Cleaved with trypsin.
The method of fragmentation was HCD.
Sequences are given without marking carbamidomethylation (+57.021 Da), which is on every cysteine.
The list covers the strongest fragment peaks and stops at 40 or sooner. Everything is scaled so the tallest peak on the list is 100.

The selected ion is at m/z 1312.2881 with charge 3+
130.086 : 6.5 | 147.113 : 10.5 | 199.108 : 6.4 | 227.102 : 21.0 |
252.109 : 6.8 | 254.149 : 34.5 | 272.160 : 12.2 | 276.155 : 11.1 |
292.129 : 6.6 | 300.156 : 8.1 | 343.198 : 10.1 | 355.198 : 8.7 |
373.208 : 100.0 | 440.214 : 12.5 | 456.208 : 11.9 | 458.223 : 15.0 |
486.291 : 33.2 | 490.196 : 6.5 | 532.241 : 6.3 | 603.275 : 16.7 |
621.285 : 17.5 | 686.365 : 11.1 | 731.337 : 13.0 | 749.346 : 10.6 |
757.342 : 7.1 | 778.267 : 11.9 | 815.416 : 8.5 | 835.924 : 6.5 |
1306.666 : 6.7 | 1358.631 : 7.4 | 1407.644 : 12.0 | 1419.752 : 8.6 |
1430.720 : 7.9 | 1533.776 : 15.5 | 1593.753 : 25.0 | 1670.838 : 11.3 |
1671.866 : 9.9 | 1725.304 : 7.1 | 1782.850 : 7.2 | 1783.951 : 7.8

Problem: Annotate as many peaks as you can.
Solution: {"y1 +K": 147.113, "y2 +E": 276.155, "y3 +P": 373.208, "y4 +L": 486.291, "y6 +AE": 686.365, "y7 +E": 815.416, "y11": 1306.666, "y12 +L": 1419.752, "y13 +N": 1533.776, "y14 +H": 1670.838, "y14++": 835.924, "y27++": 1593.753, "b3 +GTI": 272.160, "b4 +A": 343.198, "b5 +D": 458.223, "b6 +Y": 621.285, "b7 +Q": 749.346, "b24++": 1358.631, "b30++": 1725.304, "y1-NH3": 130.086, "y3-H2O": 355.198, "b3-H2O": 254.149, "b5-H2O": 440.214, "b6-H2O": 603.275, "b7-H2O": 731.337, "int PE-CO": 199.108, "int PE": 227.102, "int HN": 252.109, "int YQ": 292.129, "int IAD": 300.156, "int PDDK": 456.208}

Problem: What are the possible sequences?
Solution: GTIADYQPDDKATENCVCILHNLSYQLEAELPEK, 0.99

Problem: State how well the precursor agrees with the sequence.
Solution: A theoretical m/z of 1312.2873 puts the error at +0.6 ppm.

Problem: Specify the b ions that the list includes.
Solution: b3, b4, b5, b6, b7, b24 and b30.

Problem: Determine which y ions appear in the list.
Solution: y1, y2, y3, y4, y6, y7, y11, y12, y13, y14 and y27.